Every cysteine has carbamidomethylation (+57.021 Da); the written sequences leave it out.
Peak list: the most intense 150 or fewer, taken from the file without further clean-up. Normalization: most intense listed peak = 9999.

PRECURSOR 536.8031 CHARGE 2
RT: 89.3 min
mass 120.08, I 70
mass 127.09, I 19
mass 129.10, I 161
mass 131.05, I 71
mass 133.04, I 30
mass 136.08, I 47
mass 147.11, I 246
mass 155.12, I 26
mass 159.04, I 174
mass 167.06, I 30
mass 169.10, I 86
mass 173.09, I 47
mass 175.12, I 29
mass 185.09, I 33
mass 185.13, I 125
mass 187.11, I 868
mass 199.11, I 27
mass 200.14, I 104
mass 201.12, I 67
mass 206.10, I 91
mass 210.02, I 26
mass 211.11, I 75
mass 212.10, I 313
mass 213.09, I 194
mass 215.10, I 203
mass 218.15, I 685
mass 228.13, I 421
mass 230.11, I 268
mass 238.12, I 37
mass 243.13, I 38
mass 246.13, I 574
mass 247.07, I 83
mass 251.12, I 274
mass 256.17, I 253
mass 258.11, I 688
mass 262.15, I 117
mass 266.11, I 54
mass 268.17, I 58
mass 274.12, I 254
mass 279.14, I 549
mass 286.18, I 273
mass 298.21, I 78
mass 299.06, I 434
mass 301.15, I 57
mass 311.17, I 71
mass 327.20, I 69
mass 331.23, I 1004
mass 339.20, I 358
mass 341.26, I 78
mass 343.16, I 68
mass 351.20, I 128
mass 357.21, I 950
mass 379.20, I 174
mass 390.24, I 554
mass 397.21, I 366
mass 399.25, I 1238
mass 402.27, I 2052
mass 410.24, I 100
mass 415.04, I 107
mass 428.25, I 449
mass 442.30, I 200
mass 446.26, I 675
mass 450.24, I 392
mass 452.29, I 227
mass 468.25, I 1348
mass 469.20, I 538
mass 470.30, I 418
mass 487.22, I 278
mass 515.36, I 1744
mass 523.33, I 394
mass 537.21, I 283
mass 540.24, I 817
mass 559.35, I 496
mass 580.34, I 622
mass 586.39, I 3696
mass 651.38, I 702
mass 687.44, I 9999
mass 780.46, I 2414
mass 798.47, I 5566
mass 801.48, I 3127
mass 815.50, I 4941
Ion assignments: 147.11 y1 | 218.15 y2 | 331.23 y3 | 402.27 y4 | 515.36 y5 | 586.39 y6 | 687.44 y7 | 815.50 y8 | 159.04 b1 | 258.11 b2 | 487.22 b4 | 129.10 y1-H2O | 200.14 y2-H2O | 201.12 y2-NH3 | 798.47 y8-NH3 | 399.25 y8-H2O 2+ | 540.24 b5-H2O | 131.05 a1 | 230.11 a2 | 173.09 int TA | 185.13 int AL | 228.13 int VQ | 256.17 int ALA | 268.17 int TAL-H2O | 286.18 int TAL | 298.21 int LAL | 301.15 int QTA | 357.21 int TALA
Top candidate: [Carbamyl]-DVQTALALAK [good]
Mass error: -0.7 ppm
Share of listed intensity explained: 66%
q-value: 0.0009
Protein match: 3-hydroxyacyl-CoA dehydrogenase type-2 (HSD17B10, Q99714)
Precursor neutral mass: 1071.592 Da

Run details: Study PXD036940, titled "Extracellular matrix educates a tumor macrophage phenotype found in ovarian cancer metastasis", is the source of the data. The sample derives from Homo sapiens. Sample conditions: clinical group: ovarian cancer metastasis; extract: ECM enrichment, urea solubilization, trypsin digest. Digestion was done with trypsin. Acquisition was done on Q Exactive.